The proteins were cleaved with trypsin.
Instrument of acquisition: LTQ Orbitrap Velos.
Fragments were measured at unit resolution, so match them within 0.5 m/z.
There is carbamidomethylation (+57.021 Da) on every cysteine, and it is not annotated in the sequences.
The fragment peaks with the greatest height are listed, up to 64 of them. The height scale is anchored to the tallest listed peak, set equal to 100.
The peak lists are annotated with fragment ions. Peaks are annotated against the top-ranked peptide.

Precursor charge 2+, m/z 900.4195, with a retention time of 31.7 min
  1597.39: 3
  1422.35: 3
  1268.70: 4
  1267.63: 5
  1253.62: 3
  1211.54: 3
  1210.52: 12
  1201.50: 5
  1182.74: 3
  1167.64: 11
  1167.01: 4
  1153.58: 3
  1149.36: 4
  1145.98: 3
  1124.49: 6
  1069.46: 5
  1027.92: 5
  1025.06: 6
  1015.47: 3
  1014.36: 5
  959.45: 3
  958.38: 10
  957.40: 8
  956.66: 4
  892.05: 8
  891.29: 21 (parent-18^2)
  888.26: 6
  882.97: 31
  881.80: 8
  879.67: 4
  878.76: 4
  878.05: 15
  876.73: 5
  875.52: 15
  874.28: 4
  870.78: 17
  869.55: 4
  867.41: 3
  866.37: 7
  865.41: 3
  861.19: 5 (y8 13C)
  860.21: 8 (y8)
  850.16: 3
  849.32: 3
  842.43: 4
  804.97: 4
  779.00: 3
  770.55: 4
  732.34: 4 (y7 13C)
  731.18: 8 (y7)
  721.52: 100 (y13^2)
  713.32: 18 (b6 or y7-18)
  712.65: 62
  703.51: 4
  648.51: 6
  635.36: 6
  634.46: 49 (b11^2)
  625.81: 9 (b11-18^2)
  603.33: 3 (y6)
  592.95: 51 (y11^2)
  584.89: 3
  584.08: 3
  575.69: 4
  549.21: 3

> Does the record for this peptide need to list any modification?
No, none to report.

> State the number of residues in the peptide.
The peptide has 16 residues.

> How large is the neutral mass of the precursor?
Neutral mass: 1798.824 Da; formula: (m/z − 1.00728) × 2.

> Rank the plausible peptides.
GWDQEPAREQAGGGWR (99%)

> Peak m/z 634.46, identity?
The ion b11^2 gives the peak at m/z 634.46; it corresponds to the first 11 residues (GWDQEPAREQA), charge 2+.